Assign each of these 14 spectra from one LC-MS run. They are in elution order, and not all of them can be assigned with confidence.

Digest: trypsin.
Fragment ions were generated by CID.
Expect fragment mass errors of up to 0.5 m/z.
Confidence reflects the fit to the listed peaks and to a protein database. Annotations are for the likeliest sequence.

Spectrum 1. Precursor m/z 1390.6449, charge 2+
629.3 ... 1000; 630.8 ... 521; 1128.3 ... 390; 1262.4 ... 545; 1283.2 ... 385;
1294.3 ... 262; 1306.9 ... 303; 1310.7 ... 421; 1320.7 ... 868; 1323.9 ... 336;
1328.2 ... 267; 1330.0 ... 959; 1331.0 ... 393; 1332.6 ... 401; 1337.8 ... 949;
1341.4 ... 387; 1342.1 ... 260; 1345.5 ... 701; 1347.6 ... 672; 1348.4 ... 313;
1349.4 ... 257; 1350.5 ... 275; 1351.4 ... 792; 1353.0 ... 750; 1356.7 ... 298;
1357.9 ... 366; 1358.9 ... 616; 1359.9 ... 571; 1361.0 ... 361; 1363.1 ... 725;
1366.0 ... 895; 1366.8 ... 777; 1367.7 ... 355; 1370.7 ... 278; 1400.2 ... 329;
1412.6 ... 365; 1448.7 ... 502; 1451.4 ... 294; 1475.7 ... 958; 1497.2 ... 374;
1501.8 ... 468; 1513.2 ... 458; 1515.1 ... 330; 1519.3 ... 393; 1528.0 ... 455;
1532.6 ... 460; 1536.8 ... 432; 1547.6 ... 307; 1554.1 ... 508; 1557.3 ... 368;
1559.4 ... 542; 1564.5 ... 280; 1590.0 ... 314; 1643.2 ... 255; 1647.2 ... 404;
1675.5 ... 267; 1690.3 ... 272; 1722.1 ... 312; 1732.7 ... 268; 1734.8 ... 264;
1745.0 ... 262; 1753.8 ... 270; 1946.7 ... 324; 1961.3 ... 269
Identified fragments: none
Call: no confident match

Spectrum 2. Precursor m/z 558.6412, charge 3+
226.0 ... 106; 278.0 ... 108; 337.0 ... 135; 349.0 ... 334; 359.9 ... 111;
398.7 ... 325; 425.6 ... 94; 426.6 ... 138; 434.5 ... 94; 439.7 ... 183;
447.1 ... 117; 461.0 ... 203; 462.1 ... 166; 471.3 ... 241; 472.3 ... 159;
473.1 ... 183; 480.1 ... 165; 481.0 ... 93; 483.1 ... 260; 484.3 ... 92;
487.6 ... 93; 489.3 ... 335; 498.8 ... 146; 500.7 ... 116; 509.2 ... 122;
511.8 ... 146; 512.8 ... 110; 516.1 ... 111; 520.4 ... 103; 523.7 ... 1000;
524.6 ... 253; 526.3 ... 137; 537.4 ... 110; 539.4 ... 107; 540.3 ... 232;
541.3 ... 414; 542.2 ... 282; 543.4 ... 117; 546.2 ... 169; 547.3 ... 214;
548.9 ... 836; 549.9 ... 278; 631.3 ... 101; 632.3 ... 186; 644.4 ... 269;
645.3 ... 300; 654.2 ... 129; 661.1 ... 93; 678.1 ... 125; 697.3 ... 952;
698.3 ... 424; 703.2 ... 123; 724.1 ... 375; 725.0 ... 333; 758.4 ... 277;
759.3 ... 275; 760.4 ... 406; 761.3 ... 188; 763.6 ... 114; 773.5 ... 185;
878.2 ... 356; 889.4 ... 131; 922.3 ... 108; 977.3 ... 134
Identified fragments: 226.0 [b2]; 337.0 [b3-H2O]; 349.0 [y6 2+]; 398.7 [y7 2+]; 439.7 [b8 2+]; 471.3 [y4]; 489.3 [b9 2+]; 498.8 [y9 2+]; 678.1 [b6]; 697.3 [y6]; 698.3 [y6 13C]; 773.5 [y14 2+]; 878.2 [b8]; 977.3 [b9]
Call: KPEPPEAEVPEVPKK - 0.99
Formula: C76H124N18O24; Precursor error: -1.1 ppm

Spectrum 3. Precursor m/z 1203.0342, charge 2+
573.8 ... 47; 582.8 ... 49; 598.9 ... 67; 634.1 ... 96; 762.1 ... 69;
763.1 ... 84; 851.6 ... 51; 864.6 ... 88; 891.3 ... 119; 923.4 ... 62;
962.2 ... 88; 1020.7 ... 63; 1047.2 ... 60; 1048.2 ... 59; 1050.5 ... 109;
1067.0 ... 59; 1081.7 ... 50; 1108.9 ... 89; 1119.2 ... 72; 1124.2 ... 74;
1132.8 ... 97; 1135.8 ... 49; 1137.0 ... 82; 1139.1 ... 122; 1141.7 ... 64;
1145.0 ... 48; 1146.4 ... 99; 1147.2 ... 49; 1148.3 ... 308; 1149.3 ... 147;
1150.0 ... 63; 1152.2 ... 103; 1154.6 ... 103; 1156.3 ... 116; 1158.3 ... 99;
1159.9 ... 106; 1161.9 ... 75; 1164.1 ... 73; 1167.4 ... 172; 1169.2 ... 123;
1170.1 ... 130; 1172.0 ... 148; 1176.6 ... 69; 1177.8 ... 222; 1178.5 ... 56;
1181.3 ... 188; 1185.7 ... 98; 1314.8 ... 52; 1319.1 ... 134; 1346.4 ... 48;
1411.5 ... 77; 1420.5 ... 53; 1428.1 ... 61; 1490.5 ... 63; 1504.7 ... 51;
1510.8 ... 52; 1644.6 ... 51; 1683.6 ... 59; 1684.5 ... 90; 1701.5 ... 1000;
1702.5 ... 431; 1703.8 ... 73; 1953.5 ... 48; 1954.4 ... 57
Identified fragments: 634.1 [y6]; 762.1 [y8]; 891.3 [y9]; 962.2 [y10]; 1148.3 [y12]; 1149.3 [y12 13C]; 1158.3 [a12]; 1159.9 [y24 2+]; 1169.2 [b12-NH3]; 1490.5 [y16]; 1684.5 [y18-NH3]; 1701.5 [y18]; 1702.5 [y18 13C]; 1953.5 [b21-H2O]; 1954.4 [b21-H2O 13C]
Call: SEEASSLPNGDVAGEAEGAAEGTEK - 0.90
Formula: C96H153N27O45; Precursor error: +1.0 ppm

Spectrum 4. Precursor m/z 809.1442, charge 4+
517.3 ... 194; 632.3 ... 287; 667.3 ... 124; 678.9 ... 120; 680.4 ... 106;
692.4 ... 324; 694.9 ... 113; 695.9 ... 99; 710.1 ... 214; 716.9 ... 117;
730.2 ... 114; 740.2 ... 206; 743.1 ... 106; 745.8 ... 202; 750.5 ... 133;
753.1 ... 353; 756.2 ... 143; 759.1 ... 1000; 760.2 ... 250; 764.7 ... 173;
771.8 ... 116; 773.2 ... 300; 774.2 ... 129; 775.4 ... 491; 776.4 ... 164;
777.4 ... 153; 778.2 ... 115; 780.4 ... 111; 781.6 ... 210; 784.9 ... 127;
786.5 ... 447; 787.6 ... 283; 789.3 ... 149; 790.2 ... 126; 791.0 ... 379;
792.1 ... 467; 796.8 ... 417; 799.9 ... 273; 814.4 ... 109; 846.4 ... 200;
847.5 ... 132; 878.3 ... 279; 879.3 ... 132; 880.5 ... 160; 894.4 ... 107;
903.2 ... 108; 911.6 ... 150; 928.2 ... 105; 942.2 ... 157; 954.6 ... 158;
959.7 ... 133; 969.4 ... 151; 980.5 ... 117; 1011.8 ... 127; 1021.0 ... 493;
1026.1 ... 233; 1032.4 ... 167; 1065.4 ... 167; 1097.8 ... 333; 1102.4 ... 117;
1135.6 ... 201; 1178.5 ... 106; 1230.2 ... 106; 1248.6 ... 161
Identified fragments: none
Call: none found

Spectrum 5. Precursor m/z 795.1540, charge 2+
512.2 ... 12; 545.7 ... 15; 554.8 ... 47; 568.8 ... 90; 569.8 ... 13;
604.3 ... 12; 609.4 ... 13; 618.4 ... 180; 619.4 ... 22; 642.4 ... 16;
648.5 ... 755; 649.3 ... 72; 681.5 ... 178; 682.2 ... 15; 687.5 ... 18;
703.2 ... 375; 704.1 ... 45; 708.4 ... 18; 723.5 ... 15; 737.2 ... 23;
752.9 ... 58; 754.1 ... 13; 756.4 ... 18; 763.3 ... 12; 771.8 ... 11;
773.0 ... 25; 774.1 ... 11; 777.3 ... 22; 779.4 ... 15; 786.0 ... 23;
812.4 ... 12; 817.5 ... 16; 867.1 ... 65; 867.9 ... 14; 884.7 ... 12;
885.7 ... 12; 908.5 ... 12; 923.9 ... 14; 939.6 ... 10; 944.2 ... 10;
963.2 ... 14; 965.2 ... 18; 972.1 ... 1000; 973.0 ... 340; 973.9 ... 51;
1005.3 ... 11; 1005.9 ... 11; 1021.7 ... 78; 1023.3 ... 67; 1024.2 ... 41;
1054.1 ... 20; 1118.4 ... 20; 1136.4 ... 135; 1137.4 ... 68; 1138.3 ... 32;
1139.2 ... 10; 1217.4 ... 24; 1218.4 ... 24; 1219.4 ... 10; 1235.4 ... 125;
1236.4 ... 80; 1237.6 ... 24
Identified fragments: none
Call: unidentified

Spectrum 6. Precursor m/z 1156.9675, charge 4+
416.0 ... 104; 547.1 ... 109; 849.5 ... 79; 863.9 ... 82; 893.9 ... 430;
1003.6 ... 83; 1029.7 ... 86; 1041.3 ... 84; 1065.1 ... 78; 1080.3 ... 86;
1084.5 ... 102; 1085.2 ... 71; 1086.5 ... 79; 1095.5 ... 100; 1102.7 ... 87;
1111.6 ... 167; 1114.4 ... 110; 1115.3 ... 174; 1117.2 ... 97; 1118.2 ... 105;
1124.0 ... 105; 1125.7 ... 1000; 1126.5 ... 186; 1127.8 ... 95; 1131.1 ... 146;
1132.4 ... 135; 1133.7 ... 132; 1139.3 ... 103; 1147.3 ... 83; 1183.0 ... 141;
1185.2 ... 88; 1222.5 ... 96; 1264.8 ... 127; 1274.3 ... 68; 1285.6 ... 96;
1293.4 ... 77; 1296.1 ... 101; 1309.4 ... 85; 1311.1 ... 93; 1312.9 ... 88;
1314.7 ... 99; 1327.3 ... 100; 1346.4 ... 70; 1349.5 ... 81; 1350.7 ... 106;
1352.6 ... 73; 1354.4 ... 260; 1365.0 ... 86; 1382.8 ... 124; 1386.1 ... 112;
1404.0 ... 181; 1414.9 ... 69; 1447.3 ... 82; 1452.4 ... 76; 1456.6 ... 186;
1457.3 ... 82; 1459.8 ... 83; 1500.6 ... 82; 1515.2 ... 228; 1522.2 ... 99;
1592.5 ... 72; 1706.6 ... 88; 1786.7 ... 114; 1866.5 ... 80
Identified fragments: 416.0 [y4]; 547.1 [y5]; 1125.7 [b28 3+]; 1132.4 [b10-NH3]; 1147.3 [y11-NH3]; 1382.8 [b23 2+]; 1452.4 [a13]; 1456.6 [b24 2+]; 1459.8 [y25 2+]; 1706.6 [b15]
Call: SLADEPFTC(+57.02)QDSELLC(+57.02)NEC(+57.02)YC(+57.02)TAFSSQC(+57.02)SAC(+57.02)GETVMPGSR - 0.60; or other - 0.40

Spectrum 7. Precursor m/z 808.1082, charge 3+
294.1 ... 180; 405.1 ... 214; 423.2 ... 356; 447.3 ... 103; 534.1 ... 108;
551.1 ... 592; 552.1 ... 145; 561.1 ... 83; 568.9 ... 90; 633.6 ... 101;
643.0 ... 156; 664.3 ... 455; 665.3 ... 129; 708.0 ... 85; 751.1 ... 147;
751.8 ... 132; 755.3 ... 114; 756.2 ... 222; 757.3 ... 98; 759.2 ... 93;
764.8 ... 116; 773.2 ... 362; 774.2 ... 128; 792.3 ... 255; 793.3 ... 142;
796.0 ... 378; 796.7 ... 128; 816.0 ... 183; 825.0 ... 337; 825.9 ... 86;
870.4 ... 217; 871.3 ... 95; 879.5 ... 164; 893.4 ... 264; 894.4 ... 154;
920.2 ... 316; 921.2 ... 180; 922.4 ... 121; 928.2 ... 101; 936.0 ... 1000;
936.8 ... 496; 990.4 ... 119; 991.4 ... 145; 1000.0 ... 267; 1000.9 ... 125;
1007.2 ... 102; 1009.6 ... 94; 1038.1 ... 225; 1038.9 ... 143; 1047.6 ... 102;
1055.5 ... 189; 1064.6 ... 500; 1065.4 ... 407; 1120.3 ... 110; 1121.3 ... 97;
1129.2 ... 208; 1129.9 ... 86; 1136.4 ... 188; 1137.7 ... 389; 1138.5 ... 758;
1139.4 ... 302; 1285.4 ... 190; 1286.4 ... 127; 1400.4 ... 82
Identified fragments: 561.1 [y5]; 643.0 [b14 2+]; 764.8 [y15 2+]; 816.0 [b18-H2O 2+]; 825.0 [b18 2+]; 920.2 [y19 2+]; 1138.5 [y11]; 1139.4 [y11 13C]; 1285.4 [y12]; 1286.4 [y12 13C]
Call: GIQGMPGVPGVSGFPGLPGRPGFIK - 0.90
Formula: C112H176N30O28S; Precursor error: +1.5 ppm

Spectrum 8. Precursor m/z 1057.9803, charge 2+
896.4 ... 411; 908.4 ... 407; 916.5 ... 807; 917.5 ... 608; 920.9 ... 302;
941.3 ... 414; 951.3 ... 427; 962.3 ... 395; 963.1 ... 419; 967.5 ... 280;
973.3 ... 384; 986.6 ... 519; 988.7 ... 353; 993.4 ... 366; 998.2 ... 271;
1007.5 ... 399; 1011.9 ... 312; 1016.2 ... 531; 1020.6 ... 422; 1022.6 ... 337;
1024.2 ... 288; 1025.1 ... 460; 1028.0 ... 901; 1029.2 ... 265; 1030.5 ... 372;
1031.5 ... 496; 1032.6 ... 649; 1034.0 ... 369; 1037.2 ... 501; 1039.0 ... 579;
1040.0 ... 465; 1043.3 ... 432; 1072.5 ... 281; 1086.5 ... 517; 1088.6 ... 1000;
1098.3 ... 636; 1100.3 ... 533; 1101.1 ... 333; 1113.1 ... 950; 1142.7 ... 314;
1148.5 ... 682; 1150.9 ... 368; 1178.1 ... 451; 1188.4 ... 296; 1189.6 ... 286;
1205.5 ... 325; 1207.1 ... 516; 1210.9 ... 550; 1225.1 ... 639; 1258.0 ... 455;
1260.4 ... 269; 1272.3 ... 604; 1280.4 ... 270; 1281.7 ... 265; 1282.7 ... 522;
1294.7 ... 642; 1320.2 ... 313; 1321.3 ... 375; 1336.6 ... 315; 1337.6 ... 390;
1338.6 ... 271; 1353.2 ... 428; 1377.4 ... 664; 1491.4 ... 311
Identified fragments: 962.3 [y8]; 967.5 [b8]; 1148.5 [y10]; 1377.4 [y12]
Call: GYMSWITQGEVMDVDDLR - 0.90
Formula: C91H139N23O31S2; Precursor error: +0.6 ppm

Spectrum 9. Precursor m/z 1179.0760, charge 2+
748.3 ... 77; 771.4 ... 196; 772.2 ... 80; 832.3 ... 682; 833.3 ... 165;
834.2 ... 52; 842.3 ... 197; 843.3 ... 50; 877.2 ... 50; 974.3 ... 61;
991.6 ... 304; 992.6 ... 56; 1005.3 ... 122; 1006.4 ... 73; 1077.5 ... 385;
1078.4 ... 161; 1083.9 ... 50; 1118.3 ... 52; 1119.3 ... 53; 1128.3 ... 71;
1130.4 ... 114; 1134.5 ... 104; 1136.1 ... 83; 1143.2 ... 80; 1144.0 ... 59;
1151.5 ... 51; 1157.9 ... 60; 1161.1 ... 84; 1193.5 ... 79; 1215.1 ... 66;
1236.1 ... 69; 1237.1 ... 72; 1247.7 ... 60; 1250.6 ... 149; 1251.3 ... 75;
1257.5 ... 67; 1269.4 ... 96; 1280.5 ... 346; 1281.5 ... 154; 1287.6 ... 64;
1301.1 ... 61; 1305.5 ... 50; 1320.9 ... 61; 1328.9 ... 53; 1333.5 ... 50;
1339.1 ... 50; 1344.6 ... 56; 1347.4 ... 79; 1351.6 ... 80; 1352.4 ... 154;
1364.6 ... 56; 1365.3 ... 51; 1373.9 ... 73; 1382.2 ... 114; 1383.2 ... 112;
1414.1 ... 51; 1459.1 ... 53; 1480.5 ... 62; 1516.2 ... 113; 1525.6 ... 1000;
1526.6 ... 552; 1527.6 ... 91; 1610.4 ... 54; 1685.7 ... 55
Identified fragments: 748.3 [y6]; 832.3 [b7]; 833.3 [b7 13C]; 877.2 [y7]; 991.6 [y17 2+]; 1006.4 [y8]; 1077.5 [y9]; 1078.4 [y9 13C]; 1280.5 [b11]; 1281.5 [b11 13C]; 1287.6 [y11-H2O]; 1305.5 [y11]; 1333.5 [b12-H2O]; 1351.6 [b12]; 1480.5 [b13]; 1525.6 [y13]; 1526.6 [y13 13C]
Call: IFDRNADGYIDAEELAEIFR - 0.90
Formula: C105H157N27O35; Precursor error: +1.7 ppm

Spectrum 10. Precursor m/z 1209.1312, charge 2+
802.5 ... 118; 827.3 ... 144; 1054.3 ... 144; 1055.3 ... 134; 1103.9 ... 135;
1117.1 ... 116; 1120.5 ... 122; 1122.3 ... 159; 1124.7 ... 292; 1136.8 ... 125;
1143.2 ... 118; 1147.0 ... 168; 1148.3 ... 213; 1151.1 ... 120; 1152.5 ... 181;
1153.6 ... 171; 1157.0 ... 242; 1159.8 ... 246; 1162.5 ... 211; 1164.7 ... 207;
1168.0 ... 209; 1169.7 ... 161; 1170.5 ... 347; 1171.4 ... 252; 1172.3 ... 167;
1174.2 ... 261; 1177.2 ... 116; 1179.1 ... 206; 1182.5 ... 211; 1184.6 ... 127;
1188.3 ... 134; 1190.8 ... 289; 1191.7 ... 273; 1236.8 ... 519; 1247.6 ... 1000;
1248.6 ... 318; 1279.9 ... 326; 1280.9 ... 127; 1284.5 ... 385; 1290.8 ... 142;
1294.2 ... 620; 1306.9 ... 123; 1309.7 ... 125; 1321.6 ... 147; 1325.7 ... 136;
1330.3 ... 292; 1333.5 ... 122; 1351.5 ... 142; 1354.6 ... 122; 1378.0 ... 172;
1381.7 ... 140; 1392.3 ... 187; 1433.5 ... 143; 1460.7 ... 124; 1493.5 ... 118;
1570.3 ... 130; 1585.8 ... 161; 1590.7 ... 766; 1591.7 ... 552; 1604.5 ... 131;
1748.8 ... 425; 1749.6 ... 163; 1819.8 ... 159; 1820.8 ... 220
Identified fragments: 827.3 [b8]; 1152.5 [b11-H2O]; 1170.5 [b11]; 1171.4 [b11 13C]; 1247.6 [y11]; 1248.6 [y11 13C]; 1493.5 [y13]; 1590.7 [y14]; 1591.7 [y14 13C]; 1748.8 [y16]; 1749.6 [y16 13C]; 1819.8 [y17]; 1820.8 [y17 13C]
Call: EAIFHAGTPFVPESFSGLELLR - 0.90
Formula: C113H169N27O32; Precursor error: +2.1 ppm

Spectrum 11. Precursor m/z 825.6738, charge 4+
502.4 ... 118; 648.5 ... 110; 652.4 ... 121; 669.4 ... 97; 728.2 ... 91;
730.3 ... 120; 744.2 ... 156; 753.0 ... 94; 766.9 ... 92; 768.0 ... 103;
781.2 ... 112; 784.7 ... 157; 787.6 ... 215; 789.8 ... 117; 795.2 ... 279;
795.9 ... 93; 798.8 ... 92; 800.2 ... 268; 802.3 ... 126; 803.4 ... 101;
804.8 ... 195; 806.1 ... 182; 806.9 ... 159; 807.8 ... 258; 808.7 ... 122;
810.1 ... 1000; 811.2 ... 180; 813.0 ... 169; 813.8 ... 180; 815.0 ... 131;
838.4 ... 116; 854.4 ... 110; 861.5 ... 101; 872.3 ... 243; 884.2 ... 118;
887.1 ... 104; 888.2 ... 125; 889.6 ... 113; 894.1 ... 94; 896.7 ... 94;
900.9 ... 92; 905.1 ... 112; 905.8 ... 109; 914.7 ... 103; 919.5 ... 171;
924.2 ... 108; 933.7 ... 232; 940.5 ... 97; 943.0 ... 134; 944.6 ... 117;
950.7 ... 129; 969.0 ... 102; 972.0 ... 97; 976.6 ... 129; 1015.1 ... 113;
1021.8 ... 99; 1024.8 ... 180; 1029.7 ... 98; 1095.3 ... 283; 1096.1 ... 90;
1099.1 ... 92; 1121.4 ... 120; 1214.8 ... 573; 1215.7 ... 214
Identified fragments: 744.2 [b7]; 810.1 [y22 3+]; 854.4 [b9-H2O]; 861.5 [b18 2+]; 872.3 [b9]; 1095.3 [y19 2+]; 1214.8 [y22 2+]
Call: DADAEIEGAPAAPLDVVSLDANKDYIIISWK - 0.60; or other - 0.40

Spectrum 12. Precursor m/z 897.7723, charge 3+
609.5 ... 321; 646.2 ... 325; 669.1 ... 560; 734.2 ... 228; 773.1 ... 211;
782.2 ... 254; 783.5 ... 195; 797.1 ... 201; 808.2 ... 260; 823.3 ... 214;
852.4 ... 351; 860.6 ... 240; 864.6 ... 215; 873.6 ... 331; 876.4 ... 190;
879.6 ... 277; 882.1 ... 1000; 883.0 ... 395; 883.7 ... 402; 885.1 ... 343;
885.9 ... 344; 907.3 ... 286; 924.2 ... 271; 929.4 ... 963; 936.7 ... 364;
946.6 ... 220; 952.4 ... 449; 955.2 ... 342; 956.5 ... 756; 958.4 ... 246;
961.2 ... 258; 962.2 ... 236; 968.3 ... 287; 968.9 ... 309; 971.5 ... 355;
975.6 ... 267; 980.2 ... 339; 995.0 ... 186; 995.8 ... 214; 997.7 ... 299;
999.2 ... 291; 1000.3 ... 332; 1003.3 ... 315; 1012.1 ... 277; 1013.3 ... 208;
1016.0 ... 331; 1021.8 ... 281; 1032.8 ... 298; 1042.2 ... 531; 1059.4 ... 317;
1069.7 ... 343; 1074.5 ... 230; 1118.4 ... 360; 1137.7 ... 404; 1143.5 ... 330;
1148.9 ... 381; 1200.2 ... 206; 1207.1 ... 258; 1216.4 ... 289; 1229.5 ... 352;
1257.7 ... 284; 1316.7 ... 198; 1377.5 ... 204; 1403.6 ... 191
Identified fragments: 669.1 [y5]; 782.2 [y6]; 852.4 [y15 2+]; 882.1 [b17 2+]; 929.4 [y7]; 946.6 [b18-H2O 2+]; 955.2 [b18 2+]; 1000.3 [y8]; 1012.1 [b19 2+]; 1069.7 [b20 2+]; 1143.5 [b21 2+]; 1216.4 [b12]
Call: IMTM(+15.99)VDPNAAGVVTFQAFIDFMTR - 0.50; or IM(+15.99)TMVDPNAAGVVTFQAFIDFMTR - 0.40

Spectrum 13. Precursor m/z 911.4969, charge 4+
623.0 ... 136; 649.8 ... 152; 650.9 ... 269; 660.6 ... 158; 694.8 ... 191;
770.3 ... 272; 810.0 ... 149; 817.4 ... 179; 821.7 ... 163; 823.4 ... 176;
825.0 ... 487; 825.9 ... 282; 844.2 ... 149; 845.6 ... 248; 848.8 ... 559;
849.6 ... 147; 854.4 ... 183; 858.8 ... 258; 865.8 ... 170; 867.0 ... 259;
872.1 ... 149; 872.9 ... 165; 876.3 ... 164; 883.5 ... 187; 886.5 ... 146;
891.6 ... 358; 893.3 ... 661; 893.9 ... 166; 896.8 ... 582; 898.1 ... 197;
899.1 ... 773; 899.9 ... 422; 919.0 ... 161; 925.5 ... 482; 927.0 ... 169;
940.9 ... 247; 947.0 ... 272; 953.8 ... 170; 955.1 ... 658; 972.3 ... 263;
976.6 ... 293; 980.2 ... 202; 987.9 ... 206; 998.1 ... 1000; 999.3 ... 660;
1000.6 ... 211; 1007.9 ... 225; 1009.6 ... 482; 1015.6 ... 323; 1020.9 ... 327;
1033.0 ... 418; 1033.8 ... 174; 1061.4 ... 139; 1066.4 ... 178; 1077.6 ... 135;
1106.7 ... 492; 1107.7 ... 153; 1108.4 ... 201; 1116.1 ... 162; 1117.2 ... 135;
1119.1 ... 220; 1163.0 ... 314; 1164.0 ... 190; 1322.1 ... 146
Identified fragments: 770.3 [y6]; 825.0 [b14 2+]; 883.5 [y7]; 893.3 [y16 2+]; 998.1 [y18 2+]
Call: KSPVLQYLFFLAQIPIAMSPLSNNSLFLEYAK - 0.60; or other - 0.40

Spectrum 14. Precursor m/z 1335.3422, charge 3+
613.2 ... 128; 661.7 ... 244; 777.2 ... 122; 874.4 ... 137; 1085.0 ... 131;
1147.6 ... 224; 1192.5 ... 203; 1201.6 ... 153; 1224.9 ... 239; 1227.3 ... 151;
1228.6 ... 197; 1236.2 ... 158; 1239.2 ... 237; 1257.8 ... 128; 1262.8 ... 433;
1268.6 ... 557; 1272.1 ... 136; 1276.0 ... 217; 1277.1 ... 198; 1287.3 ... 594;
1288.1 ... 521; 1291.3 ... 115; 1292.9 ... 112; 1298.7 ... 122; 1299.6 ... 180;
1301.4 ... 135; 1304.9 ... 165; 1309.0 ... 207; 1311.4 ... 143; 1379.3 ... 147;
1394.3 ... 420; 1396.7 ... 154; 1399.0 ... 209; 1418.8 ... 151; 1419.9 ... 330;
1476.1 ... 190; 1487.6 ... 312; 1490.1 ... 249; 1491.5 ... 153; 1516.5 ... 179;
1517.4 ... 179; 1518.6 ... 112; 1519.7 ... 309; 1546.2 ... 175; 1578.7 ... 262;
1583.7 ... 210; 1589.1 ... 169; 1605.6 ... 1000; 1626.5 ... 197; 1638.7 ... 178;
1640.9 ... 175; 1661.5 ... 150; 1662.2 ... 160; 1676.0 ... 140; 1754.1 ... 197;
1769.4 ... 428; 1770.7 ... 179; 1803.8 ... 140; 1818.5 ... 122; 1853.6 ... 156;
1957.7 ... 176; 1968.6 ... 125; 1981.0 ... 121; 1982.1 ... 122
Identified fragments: 613.2 [y10 2+]; 874.4 [b11-H2O]; 1201.6 [y20 2+]; 1268.6 [y35 3+ or b26-H2O 2+]; 1287.3 [y36 3+]; 1301.4 [y22 2+]; 1491.5 [y26-H2O 2+]; 1605.6 [y28 2+]; 1662.2 [y29 2+]; 1769.4 [y32 2+]; 1853.6 [y34 2+]
Call: GSGPPAGSALPIEGVILSLQDLIGYFEPPSEELQHEEK - 0.90
Formula: C180H279N43O60; Precursor error: -1.4 ppm